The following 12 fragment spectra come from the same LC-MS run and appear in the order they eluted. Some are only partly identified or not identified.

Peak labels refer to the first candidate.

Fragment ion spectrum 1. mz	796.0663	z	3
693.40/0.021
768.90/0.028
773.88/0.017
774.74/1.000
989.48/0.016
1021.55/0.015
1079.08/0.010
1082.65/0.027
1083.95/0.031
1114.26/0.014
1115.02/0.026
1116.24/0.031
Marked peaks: 693.40 = y4 | 768.90 = b10 2+
Suggested sequence: (+229.16)-DSC(+57.02)YM(+15.99)NIIMYRPYGK(+229.16) selected as M+1
Probability: 35%
Not ruled out: (+229.16)-DSC(+57.02)YMNIIM(+15.99)YRPYGK(+229.16) selected as M+1 (25%)

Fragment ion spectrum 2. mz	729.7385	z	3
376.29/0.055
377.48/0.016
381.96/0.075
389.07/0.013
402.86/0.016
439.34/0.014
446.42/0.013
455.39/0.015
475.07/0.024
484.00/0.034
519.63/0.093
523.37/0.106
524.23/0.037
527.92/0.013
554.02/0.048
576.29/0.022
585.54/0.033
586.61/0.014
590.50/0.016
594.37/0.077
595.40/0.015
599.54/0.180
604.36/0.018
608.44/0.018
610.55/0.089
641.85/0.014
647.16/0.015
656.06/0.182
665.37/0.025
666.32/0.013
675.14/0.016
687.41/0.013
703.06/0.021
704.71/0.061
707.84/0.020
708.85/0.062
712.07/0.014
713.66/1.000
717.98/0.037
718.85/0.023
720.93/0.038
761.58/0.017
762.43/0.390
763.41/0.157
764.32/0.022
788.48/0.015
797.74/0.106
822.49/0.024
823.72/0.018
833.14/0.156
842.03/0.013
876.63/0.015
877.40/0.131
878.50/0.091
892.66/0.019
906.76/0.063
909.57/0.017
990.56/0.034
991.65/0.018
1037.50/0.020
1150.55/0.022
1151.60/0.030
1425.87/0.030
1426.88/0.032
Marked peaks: 376.29 = y1 | 523.37 = y2 | 594.37 = y3 | 665.37 = y4 | 762.43 = y5 | 381.96 = y5 2+ | 877.40 = y6 | 990.56 = y7 | 1150.55 = y8 | 822.49 = b6 | 484.00 = b8 2+ | 1037.50 = b9 | 519.63 = b9 2+ | 599.54 = b10 2+ | 656.06 = b11 2+ | 1425.87 = b12 | 713.66 = b12 2+ | 797.74 = b14 2+ | 833.14 = b15 2+ | 377.48 = y1 13C | 524.23 = y2 13C | 595.40 = y3 13C | 666.32 = y4 13C | 763.41 = y5 13C | 878.50 = y6 13C | 991.65 = y7 13C | 1426.88 = b12 13C
Suggested sequence: (+229.16)-IGAHTLSGAC(+57.02)LDPAAFK(+229.16)
Probability: 99%
Not ruled out: n/a
Elemental formula: C92[13C]8H161N23[15N]2O27S; Explained intensity: 77%; Peptide ends: one end was not made by the enzyme

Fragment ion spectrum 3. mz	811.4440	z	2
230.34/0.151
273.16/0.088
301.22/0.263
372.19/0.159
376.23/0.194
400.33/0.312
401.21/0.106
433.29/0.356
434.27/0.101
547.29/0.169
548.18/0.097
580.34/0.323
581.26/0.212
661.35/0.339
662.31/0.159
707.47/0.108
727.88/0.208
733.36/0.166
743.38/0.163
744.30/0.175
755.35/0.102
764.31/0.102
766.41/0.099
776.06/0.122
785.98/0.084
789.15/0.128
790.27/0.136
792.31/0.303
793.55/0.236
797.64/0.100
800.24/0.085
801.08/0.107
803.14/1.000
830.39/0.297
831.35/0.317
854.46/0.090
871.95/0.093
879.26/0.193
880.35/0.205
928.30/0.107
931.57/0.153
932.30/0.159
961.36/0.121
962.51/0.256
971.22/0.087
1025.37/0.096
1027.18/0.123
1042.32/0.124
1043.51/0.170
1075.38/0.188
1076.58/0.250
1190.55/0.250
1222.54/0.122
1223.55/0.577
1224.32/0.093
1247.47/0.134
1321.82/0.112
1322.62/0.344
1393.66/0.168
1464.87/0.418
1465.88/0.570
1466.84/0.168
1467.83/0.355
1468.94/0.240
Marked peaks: 376.23 = y1 | 433.29 = y2 | 580.34 = y3 | 743.38 = y4 | 830.39 = y5 | 961.36 = y6 | 1075.38 = y7 | 1222.54 = y8 | 301.22 = b1 | 400.33 = b2 | 547.29 = b3 | 661.35 = b4 | 792.31 = b5 | 1025.37 = b7-NH3 | 273.16 = a1 | 372.19 = a2 | 401.21 = b2 13C | 434.27 = y2 13C | 662.31 = b4 13C
Suggested sequence: (+229.16)-AVFNMSYFGK(+229.16)
Probability: 99%
Not ruled out: n/a
Elemental formula: C71[13C]8H118N14[15N]2O18S; Explained intensity: 30%; Peptide ends: one end was not made by the enzyme

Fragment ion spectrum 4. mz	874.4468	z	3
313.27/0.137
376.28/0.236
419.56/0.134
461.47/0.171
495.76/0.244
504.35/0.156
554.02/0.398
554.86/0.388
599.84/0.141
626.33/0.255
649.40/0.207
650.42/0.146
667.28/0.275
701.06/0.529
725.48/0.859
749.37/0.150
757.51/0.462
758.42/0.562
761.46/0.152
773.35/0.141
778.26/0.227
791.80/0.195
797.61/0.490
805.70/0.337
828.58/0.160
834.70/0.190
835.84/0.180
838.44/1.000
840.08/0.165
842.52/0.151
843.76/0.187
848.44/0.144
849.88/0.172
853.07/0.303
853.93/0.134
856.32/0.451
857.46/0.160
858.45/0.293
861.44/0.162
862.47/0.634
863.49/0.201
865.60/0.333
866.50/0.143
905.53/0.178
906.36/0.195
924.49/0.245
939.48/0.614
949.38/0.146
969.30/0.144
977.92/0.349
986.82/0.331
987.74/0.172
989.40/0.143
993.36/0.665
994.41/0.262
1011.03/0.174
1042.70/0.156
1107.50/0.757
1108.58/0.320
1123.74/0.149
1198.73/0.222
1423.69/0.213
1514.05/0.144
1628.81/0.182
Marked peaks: 376.28 = y1 | 504.35 = y2 | 667.28 = y3 | 778.26 = y4 | 906.36 = y5 | 993.36 = y6 | 554.02 = y7 2+ | 1423.69 = y10 | 949.38 = y14 2+ | 626.33 = b4 | 725.48 = b5 | 838.44 = b6 | 939.48 = b7 | 1198.73 = b9 | 599.84 = b9 2+ | 758.42 = b12 2+ | 1628.81 = b13 | 858.45 = b14 2+ | 977.92 = b16 2+ | 1123.74 = b18 2+ | 649.40 = y3-H2O | 989.40 = y15-H2O 2+ | 749.37 = b12-H2O 2+ | 994.41 = y6 13C
Suggested sequence: (+229.16)-NPNAVLTC(+57.02)VDDSLSQE(-18.01)YQK(+229.16)
Probability: 35%
Not ruled out: (+229.16)-NPNAVLTC(+57.02)VDDSLS(-18.01)QEYQK(+229.16) (15%); (+229.16)-NPNAVLTC(+57.02)VD(-18.01)DSLSQEYQK(+229.16) (10%); (+229.16)-NPNAVLTC(+57.02)VDD(-18.01)SLSQEYQK(+229.16) (10%)

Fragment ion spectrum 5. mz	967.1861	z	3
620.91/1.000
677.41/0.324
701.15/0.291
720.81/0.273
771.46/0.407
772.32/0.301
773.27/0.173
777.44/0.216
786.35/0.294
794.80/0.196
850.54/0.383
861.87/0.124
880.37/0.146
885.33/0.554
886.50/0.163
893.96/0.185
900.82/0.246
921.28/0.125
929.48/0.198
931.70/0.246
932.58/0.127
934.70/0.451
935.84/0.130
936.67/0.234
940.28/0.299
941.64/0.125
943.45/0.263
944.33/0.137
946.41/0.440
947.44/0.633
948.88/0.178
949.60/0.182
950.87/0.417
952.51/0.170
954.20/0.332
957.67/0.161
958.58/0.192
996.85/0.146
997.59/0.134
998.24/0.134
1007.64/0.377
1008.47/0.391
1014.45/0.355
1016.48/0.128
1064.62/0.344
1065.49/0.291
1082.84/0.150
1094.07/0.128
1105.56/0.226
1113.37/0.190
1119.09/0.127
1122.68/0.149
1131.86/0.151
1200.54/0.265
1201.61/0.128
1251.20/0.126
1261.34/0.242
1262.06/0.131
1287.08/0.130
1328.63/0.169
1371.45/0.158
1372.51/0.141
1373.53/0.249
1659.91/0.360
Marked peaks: no ion series assigned
Suggested sequence: no confident match

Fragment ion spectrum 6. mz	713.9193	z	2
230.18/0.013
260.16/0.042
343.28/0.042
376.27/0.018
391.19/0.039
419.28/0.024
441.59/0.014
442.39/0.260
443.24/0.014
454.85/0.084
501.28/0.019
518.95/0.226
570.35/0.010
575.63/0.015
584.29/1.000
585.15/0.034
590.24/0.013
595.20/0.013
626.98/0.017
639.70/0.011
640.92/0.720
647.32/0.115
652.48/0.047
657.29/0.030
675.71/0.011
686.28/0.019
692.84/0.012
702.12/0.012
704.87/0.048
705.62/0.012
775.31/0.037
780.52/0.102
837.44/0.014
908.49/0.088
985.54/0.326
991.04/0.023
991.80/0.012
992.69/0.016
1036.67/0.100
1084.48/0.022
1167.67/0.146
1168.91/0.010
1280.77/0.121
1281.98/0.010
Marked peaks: 260.16 = y2 | 391.19 = y3 | 647.32 = y6 | 775.31 = y7 | 985.54 = y9 | 1084.48 = y10 | 343.28 = b1 | 442.39 = b2 | 652.48 = b4 | 780.52 = b5 | 908.49 = b7 | 1036.67 = b8 | 1167.67 = b9 | 1280.77 = b10 | 704.87 = parent-H2O 2+ | 443.24 = b2 13C
Suggested sequence: (+229.16)-IVPLQGAQMLQ
Probability: 99%
Not ruled out: n/a
Elemental formula: C61[13C]4H112N15[15N]O17S; Explained intensity: 39%; Peptide ends: one end was not made by the enzyme

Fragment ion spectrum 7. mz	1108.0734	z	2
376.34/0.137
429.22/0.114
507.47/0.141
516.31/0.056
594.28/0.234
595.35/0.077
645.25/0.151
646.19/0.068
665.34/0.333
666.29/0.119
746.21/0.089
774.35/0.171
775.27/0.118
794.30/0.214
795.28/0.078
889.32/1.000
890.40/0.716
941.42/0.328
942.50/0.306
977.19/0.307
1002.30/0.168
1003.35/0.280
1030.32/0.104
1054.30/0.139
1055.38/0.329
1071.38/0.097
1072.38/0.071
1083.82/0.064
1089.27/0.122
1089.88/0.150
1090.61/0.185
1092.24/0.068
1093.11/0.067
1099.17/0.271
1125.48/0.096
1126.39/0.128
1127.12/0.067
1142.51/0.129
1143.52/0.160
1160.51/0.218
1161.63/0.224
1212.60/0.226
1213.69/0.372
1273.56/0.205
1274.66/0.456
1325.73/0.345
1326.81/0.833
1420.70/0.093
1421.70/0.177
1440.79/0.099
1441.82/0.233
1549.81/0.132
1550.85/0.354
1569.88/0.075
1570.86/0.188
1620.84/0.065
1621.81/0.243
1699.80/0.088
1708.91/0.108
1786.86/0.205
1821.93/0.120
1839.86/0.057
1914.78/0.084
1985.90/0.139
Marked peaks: 376.34 = y1 | 594.28 = y3 | 665.34 = y4 | 794.30 = y5 | 941.42 = y6 | 1125.48 = y8 | 1212.60 = y9 | 1325.73 = y10 | 1440.79 = y11 | 1569.88 = y12 | 429.22 = b2 | 516.31 = b3 | 645.25 = b4 | 774.35 = b5 | 889.32 = b6 | 1002.30 = b7 | 1160.51 = b9 | 1273.56 = b10 | 1420.70 = b11 | 1549.81 = b12 | 1620.84 = b13 | 1071.38 = b8-H2O | 1142.51 = b9-H2O | 1143.52 = b9-NH3 | 595.35 = y3 13C | 646.19 = b4 13C | 666.29 = y4 13C | 795.28 = y5 13C | 890.40 = b6 13C
Suggested sequence: (+229.16)-AQSEEDLSALFEASMK(+229.16) selected as M+1
Probability: 99%
Not ruled out: n/a
Elemental formula: C90[13C]8H158N20[15N]2O33S; Explained intensity: 46%

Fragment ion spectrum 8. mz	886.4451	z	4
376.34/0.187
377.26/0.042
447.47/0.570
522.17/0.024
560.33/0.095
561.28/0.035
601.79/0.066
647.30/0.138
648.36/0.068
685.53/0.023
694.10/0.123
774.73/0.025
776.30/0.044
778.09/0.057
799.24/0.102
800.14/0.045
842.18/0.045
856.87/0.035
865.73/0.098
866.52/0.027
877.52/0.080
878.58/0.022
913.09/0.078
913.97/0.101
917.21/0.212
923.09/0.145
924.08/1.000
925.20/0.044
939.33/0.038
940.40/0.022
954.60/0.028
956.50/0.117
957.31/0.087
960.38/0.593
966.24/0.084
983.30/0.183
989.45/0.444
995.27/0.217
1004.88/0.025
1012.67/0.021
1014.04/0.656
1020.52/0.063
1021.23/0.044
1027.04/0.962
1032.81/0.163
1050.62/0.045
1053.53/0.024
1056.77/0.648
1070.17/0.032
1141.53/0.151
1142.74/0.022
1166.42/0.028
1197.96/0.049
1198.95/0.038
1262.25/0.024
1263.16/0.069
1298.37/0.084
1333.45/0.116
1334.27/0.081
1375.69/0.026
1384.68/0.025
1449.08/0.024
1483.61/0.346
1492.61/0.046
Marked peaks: 376.34 = y1 | 447.47 = y2 | 560.33 = y3 | 647.30 = y4 | 776.30 = y5 | 877.52 = y6 | 601.79 = b8 2+ | 694.10 = b10 2+ | 1483.61 = b11 | 799.24 = b12 2+ | 913.09 = b14 2+ | 956.50 = b15 2+ | 1014.04 = b16 2+ | 1141.53 = b19 2+ | 1197.96 = b20 2+ | 1298.37 = b22 2+ | 1333.45 = b23 2+ | 1070.17 = y19-H2O 2+ | 1053.53 = b17-H2O 2+ | 377.26 = y1 13C | 561.28 = y3 13C | 648.36 = y4 13C | 878.58 = y6 13C
Suggested sequence: (+229.16)-THTTC(+57.02)PDC(+57.02)PSPIDLSN(+0.98)PSALEAATESLAK(+229.16)
Probability: 60%
Not ruled out: (+229.16)-THTTC(+57.02)PDC(+57.02)PSPIDLSNPSALEAATESLAK(+229.16) selected as M+1 (15%)

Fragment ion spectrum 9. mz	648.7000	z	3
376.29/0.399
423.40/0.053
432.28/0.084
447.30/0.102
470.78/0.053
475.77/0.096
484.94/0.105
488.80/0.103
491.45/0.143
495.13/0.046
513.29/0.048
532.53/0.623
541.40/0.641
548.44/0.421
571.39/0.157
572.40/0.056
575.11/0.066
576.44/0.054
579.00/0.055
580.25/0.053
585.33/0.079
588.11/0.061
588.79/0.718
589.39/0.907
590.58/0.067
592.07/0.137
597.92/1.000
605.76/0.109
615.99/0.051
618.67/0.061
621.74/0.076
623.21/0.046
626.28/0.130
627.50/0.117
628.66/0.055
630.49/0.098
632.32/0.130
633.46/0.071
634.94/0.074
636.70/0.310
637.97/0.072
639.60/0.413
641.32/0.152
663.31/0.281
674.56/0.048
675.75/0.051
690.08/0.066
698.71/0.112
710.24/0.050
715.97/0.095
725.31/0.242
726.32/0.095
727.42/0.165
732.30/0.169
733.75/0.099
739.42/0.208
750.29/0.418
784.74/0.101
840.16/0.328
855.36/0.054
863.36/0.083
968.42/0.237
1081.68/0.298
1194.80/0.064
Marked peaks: 376.29 = y1 | 491.45 = y2 | 548.44 = y3 | 663.31 = y4 | 750.29 = y5 | 863.36 = y6 | 432.28 = y6 2+ | 488.80 = y7 2+ | 513.29 = b2 | 626.28 = b3 | 855.36 = b6 | 968.42 = b7 | 484.94 = b7 2+ | 1081.68 = b8 | 541.40 = b8 2+ | 1194.80 = b9 | 597.92 = b9 2+ | 641.32 = b10 2+ | 698.71 = b11 2+ | 727.42 = b12 2+ | 784.74 = b13 2+ | 732.30 = y5-H2O | 475.77 = b7-H2O 2+ | 532.53 = b8-H2O 2+ | 588.79 = b9-H2O 2+ | 632.32 = b10-H2O 2+
Suggested sequence: (+229.16)-PWLGDGLLLSDGDK(+229.16)
Probability: 99%
Not ruled out: n/a
Elemental formula: C83[13C]8H144N18[15N]2O26; Explained intensity: 59%

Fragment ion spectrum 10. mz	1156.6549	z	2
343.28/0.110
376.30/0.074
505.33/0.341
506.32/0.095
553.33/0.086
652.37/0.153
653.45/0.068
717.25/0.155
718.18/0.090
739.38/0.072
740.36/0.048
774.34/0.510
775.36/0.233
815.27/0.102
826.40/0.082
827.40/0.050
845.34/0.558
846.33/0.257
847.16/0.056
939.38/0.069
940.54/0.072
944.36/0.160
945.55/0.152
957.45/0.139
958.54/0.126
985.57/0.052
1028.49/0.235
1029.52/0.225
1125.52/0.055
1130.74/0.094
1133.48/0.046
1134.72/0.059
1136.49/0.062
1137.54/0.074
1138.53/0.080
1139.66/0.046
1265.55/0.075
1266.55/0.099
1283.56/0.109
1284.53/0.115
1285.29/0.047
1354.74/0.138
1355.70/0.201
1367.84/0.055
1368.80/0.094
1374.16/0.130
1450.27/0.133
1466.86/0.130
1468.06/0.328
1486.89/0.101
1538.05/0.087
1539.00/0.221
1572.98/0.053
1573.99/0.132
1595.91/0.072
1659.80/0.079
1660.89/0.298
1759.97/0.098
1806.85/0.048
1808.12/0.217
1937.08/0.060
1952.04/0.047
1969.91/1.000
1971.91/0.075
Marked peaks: 376.30 = y1 | 505.33 = y2 | 717.25 = y4 | 774.34 = y5 | 845.34 = y6 | 944.36 = y7 | 1283.56 = y10 | 1354.74 = y11 | 1659.80 = y14 | 343.28 = b1 | 553.33 = b3 | 652.37 = b4 | 739.38 = b5 | 826.40 = b6 | 957.45 = b7 | 1028.49 = b8 | 1367.84 = b11 | 1466.86 = b12 | 1806.85 = b16 | 1136.49 = y9-H2O | 1137.54 = y9-NH3 | 1265.55 = y10-H2O | 1266.55 = y10-NH3 | 1952.04 = y17-NH3 | 939.38 = b7-H2O | 940.54 = b7-NH3 | 506.32 = y2 13C | 653.45 = b4 13C | 718.18 = y4 13C | 775.36 = y5 13C | 846.33 = y6 13C
Suggested sequence: (+229.16)-IPIVSSMAEPLVAGPDEK(+229.16) selected as M+1
Probability: 99%
Not ruled out: n/a
Elemental formula: C98[13C]8H177N21[15N]2O31S; Explained intensity: 49%

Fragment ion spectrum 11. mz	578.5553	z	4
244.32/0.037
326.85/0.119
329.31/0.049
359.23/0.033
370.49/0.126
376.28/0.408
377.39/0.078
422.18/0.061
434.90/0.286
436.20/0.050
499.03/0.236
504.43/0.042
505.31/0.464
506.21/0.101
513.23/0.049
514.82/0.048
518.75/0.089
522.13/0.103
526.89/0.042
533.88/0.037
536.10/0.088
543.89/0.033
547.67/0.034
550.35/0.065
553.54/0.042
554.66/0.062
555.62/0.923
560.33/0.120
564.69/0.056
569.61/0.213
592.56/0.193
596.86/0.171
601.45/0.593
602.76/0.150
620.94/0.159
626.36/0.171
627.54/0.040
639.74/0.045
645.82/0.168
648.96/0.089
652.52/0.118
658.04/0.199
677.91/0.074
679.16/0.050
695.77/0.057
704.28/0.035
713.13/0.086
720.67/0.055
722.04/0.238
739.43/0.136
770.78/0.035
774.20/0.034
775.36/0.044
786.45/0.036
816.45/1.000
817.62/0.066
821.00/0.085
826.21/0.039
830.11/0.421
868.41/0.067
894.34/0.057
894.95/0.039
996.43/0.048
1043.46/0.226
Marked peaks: 376.28 = y1 | 505.31 = y2 | 652.52 = y3 | 326.85 = y3 2+ | 601.45 = y8 2+ | 658.04 = y9 2+ | 786.45 = y11 2+ | 329.31 = b1 | 626.36 = b4 | 739.43 = b5 | 555.62 = b8 2+ | 620.94 = b9 2+ | 830.11 = b13 2+ | 359.23 = y1-NH3 | 648.96 = y9-H2O 2+ | 821.00 = b13-H2O 2+ | 434.90 = y5 2+ or b6 2+ | 722.04 = y10 2+ or b11 2+ | 506.21 = y2 13C | 627.54 = b4 13C
Suggested sequence: (+229.16)-VPAELEQIMDSDTFEK(+229.16) selected as M+1
Probability: 99%
Not ruled out: n/a
Elemental formula: C96[13C]8H166N20[15N]2O34S; Explained intensity: 51%

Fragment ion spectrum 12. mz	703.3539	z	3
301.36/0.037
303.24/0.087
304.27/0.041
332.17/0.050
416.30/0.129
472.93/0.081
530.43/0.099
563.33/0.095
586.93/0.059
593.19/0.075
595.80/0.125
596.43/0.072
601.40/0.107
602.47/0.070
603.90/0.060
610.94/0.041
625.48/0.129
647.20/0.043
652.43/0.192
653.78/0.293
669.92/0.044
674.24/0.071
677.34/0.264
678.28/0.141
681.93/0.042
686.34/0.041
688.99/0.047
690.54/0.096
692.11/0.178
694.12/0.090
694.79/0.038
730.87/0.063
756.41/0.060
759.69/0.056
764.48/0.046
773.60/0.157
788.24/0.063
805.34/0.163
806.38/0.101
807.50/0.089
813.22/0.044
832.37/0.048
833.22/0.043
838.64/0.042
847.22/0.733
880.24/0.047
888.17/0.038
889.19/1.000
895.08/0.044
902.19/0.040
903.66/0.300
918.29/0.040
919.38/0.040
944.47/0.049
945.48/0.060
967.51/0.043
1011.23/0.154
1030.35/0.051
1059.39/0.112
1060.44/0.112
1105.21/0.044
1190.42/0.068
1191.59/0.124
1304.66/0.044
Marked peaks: 303.24 = y2 | 416.30 = y3 | 563.33 = y4 | 677.34 = y5 | 805.34 = y6 | 756.41 = b6 | 813.22 = b7 | 944.47 = b8 | 472.93 = b8 2+ | 1059.39 = b9 | 530.43 = b9 2+ | 1190.42 = b10 | 595.80 = b10 2+ | 652.43 = b11 2+ | 773.60 = b13 2+ | 847.22 = b14 2+ | 903.66 = b15 2+ | 967.51 = b16 2+ | 764.48 = b13-H2O 2+ | 678.28 = y5 13C | 806.38 = y6 13C
Suggested sequence: (+229.16)-PGGSLDGMDMLQNFLQR
Probability: 90%
Not ruled out: n/a
Elemental formula: C87[13C]4H147N24[15N]O28S2; Explained intensity: 44%

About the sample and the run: The material is from Mus musculus. Liver proteomes from male and female mice of 58 Collaborative Cross inbred strains were profiled to study genetic and sex regulation of protein abundance and map protein QTLs. Samples were multiplexed in twelve TMT11plex sets with a pooled reference channel, each fractionated before LC-MS/MS. Sample conditions: material: liver; strain: Collaborative Cross inbred strains (mixed); mixed: 10 Collaborative Cross mice of both sexes plus pooled reference channel. Enzyme used for proteolysis: trypsin. Instrument: Orbitrap Fusion Lumos, CID. Fragment tolerance: 0.5 m/z.